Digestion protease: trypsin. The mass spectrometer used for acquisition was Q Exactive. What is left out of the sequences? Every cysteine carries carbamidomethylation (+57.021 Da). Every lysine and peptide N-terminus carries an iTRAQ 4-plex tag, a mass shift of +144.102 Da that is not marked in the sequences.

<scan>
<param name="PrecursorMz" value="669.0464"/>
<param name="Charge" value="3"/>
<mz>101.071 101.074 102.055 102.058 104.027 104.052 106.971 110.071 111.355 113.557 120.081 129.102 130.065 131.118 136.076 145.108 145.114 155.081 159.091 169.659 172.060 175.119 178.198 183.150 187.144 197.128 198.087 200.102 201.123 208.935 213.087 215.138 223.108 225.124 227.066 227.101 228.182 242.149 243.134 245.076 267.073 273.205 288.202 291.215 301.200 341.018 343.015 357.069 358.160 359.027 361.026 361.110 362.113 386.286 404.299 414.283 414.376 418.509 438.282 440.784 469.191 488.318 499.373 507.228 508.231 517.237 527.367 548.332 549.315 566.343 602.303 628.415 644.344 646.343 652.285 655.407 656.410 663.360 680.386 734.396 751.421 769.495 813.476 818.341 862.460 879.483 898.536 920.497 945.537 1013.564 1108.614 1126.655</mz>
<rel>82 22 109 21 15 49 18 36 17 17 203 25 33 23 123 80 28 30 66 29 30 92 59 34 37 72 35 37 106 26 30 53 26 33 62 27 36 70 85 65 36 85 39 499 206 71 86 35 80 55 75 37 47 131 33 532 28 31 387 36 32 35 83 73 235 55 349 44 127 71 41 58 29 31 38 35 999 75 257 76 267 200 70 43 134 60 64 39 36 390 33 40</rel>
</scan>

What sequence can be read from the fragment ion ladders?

Since the precursor at m/z 669.0464 has charge 3+, its neutral mass is 2004.117 Da.

In the y series, reading runs from the C-terminus and begins at water plus a proton (19.018):
y1 291.215: +272.197 = K(+144.10)
y2 438.282: +147.067 = F
y3 566.343: +128.061 = Q
y4 680.386: +114.043 = N
y5 751.421: +71.035 = A
y6 879.483: +128.062 = Q
Subtract the last y ion from the whole peptide (MH+): 1125.64 = a gap, not read here

Beginning at a proton (1.007), read the b ions from the N-terminus:
b? 301.200: +300.193 = a gap, perhaps R, or G + V, after taking off the terminal +144.10
b? 414.283: +113.083 = L/I
b? 527.367: +113.084 = L/I
b? 656.410: +129.043 = E
b? 769.495: +113.085 = L/I
b? 898.536: +129.041 = E
b? 1013.564: +115.028 = D
b? 1126.655: +113.091 = L/I

The steps fix <gap 300.193>LLELEDLQANQFK, where a mass stands for residues that they leave open. L = Leu or Ile.

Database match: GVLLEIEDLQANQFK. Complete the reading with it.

The gap of 300.193 is [iTRAQ4plex]-GV, calculated 300.192.
Peptide mass: 2004.114 Da (calculated).

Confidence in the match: firm
Annotated peaks: 291.22 (y1+ +K), 438.28 (y2+ +F), 566.34 (y3+ +Q), 680.39 (y4+ +N), 751.42 (y5+ +A), 879.48 (y6+ +Q), 301.20 (b2+ +GV), 414.28 (b3+ +L), 527.37 (b4+ +L), 656.41 (b5+ +E), 769.50 (b6+ +I), 898.54 (b7+ +E), 1013.56 (b8+ +D), 1126.66 (b9+ +L), 548.33 (y3-H2O+), 549.32 (y3-NH3+), 734.40 (y5-NH3+), 862.46 (y6-NH3+), 273.21 (a2+), 386.29 (a3+), 499.37 (a4+), 628.42 (a5+), 200.10 (int(QA)), 215.14 (int(LE-CO)), 225.12 (int(LE-H2O)), 227.07 (int(ED-H2O)), 242.15 (int(LQ)), 243.13 (int(LE)), 245.08 (int(ED)), 358.16 (int(IED)), 101.07 (imm. Q), 102.06 (imm. E), 120.08 (imm. F), 145.11 (tag ion)